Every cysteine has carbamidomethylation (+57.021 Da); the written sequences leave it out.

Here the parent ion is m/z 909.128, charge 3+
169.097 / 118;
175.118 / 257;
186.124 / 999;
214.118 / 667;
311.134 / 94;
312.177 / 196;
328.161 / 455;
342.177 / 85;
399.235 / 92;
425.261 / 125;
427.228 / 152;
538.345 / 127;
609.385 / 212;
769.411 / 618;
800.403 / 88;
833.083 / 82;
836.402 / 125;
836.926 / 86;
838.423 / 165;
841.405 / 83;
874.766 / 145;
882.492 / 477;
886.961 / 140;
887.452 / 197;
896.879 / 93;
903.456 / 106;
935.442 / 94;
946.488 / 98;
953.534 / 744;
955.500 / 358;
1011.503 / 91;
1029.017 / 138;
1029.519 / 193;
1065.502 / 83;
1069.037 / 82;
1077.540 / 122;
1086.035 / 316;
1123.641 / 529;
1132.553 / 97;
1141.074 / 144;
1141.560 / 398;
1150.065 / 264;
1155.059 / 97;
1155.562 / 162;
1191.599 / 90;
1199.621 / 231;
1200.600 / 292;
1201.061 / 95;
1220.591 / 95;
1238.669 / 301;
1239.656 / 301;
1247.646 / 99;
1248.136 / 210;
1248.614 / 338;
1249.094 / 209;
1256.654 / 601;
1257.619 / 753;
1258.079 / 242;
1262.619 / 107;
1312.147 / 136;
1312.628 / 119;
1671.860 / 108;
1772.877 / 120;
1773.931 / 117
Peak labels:
- 186.124: a2
- 953.534: y8
- 214.118: b2
- 769.411: y6
- 1123.641: y10
- 882.492: y7
- 328.161: b3
- 955.500: y16²⁺
- 1086.035: y18²⁺
- 1238.669: y11
- 1150.065: y19²⁺
- 175.118: y1
- 1199.621: y20²⁺
- 609.385: y5
- 1248.136: y21-NH3²⁺
- 312.177: y2
- 1029.519: y17²⁺ isotope
- 427.228: b4
- 1141.074: y19-H2O²⁺
- 886.961: y15²⁺
- 1029.017: y17²⁺
- 538.345: y4
- 425.261: y3
- 1077.540: y18-NH3²⁺
- 1772.877: y15
- 1671.860: y14
- 903.456: parent-NH3³⁺
- 946.488: y16-H2O²⁺
- 935.442: b8-H2O
- 311.134: b3-NH3
- 399.235: a4
- 342.177: int NVQ
Candidates:
1. NVNVQNFHTSW[Dioxidation]KDGLALCALIHR (0.80)
Measured neutral mass: 2724.362 Da

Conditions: Origin (species): Mus musculus. Sample details: material: tibialis anterior muscle (pooled); extract: diGly (K-ε-GG) ubiquitin remnant peptide enrichment. Proteolysis was carried out with trypsin. Acquired on Orbitrap Fusion Lumos with HCD.